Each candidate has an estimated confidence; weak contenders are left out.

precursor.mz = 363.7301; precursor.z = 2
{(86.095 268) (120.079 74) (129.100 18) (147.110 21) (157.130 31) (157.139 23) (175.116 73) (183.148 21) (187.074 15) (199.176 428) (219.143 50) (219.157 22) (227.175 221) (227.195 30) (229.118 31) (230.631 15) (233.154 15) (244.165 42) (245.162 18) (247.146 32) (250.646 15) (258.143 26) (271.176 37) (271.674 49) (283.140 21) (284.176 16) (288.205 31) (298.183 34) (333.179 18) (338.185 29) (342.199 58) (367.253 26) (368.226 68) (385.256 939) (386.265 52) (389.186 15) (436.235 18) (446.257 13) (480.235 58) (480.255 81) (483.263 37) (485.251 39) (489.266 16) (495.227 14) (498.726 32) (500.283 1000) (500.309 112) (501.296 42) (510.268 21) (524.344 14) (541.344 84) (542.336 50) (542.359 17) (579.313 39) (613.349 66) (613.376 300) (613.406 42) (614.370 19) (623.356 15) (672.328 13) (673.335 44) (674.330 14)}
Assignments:
- 86.095: Imm-L/I
- 147.110: y1
- 227.175: b2
- 250.646: y6^2+
- 283.140: int AGGP
- 483.263: y6-17
- 500.283: y6
- 613.376: y7
Matches:
#1 LLAGGPAK (prob. 70%)
Neutral mass: 725.446 Da

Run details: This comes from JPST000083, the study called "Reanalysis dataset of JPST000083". The sample under study is from Homo sapiens. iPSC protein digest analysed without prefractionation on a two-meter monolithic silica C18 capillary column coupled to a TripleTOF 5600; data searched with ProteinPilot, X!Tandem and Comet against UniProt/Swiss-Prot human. Conditions of this sample: strain: 414C2 induced pluripotent stem cell line; material: cells. The peptides result from digestion with trypsin. Note that the instrument was TripleTOF 5600.